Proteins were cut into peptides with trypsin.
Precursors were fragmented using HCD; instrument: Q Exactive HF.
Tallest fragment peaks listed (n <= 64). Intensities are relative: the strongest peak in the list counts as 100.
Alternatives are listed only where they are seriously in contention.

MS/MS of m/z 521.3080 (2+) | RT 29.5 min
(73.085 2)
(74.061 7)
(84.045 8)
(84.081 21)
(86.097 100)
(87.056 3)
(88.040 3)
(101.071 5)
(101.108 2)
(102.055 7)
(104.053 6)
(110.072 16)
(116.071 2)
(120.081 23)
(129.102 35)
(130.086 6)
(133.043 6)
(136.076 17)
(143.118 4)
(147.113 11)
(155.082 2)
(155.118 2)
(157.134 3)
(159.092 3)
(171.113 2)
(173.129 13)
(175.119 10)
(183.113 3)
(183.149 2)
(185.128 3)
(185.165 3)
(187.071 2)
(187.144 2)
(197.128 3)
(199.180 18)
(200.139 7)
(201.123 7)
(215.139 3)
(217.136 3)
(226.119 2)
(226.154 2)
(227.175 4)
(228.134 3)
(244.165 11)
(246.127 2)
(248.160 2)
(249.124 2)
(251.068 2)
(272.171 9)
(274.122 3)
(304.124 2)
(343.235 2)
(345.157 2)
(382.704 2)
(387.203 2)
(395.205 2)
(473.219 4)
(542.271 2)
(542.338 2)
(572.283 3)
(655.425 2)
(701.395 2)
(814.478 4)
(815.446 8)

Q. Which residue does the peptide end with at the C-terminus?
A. Lysine (K).

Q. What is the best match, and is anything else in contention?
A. IIC(cam)LAQVPK (prob. 99%)

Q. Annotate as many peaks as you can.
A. immonium L/I 86.097, y1-H2O 129.102, immonium K-NH3 84.081, a2 199.180, y1 147.113, y2 244.165, immonium Q-NH3 84.045, y7 815.446, y1-NH3 130.086, immonium C(cam) 133.043, immonium Q 101.071, b2 227.175, C(cam)LAQ internal 473.219, y6 655.425, y5 542.338, b3 387.203, y2-H2O 226.154, C(cam)LA internal 345.157, immonium K 101.108, y3 343.235